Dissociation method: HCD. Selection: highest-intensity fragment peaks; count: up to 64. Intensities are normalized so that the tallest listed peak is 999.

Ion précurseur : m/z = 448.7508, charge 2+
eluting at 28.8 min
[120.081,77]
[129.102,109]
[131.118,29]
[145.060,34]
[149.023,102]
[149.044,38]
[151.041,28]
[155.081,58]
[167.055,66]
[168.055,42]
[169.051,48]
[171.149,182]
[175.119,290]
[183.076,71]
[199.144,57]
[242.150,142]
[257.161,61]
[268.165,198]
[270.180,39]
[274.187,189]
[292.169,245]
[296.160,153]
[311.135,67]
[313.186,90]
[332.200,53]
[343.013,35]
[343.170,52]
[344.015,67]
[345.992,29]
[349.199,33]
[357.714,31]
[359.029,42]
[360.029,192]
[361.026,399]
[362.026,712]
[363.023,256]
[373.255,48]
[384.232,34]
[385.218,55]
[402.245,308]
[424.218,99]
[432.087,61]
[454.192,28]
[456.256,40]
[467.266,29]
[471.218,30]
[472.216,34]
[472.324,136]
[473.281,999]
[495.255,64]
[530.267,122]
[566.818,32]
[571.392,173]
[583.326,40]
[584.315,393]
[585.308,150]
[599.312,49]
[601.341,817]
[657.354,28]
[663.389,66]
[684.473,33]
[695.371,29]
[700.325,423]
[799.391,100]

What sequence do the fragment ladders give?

Since the precursor at m/z 448.7508 has charge 2+, its neutral mass is 895.487 Da.

The y ladder begins at 19.018 (water plus a proton) and is read from the C-terminus:
y1 175.119: +156.101 = R
y2 274.187: +99.068 = V
y3 402.245: +128.058 = Q
y4 473.281: +71.036 = A
y5 601.341: +128.060 = Q
The whole peptide (MH+) lies 295.15 above the last y ion, matching an unresolved gap

b ladder, starting at 1.007 for a proton, read from the N-terminus:
b ion 183.076: +182.069 = an unresolved gap
b ion 296.160: +113.084 = L/I
b ion 424.218: +128.058 = Q
b ion 495.255: +71.037 = A
From: last b ion; to: whole peptide (MH+ - H2O); difference: 383.23 = an unresolved gap

These singly charged ions give only part of the sequence: <gap 182.069>LQAQVR. Mass does not tell L from I, so L stands for either.

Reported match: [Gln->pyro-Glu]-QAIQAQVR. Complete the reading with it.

[Gln->pyro-Glu]-QA accounts for the 182.069 gap (calc. 182.069).
The peptide's calculated mass is 895.488 Da.

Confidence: 99%
Peak assignments: 175.119 -> y1; 274.187 -> y2; 402.245 -> y3; 473.281 -> y4; 601.341 -> y5; 357.714 -> y6++; 183.076 -> b2; 296.160 -> b3; 424.218 -> b4; 495.255 -> b5; 257.161 -> y2-NH3; 384.232 -> y3-H2O; 385.218 -> y3-NH3; 456.256 -> y4-NH3; 584.315 -> y5-NH3; 349.199 -> y6-NH3++; 155.081 -> a2; 268.165 -> a3; 242.150 -> internal IQ; 313.186 -> internal AIQ